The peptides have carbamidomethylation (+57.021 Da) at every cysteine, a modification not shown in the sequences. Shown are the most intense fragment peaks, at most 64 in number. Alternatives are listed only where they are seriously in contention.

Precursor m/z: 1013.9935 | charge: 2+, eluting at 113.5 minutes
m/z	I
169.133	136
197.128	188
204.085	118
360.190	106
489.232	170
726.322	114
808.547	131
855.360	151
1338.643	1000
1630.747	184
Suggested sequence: SLPVYEPLSSVEYQCQK (confidence 0.90)
Calculated monoisotopic mass: 2025.9717 Da | Precursor mass error: +0.3 ppm | Explained intensity: 89% | Backbone bonds with an ion: 4 of 16 | Observed mass: 2025.972 Da | Cleavage: one end was not made by the enzyme | Order not shown by the fragments: S1-V4, Y5-E6, P7-V11, Y13-K17
Peak assignments:
m/z 169.133: internal PV-28
m/z 197.128: internal PV
m/z 360.190: internal PVY
m/z 489.232: internal PVYE
m/z 726.322: y5
m/z 855.360: y6
m/z 1338.643: y11
m/z 1630.747: y13

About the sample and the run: Peptides were produced with trypsin as the protease. MS used: Q Exactive Plus.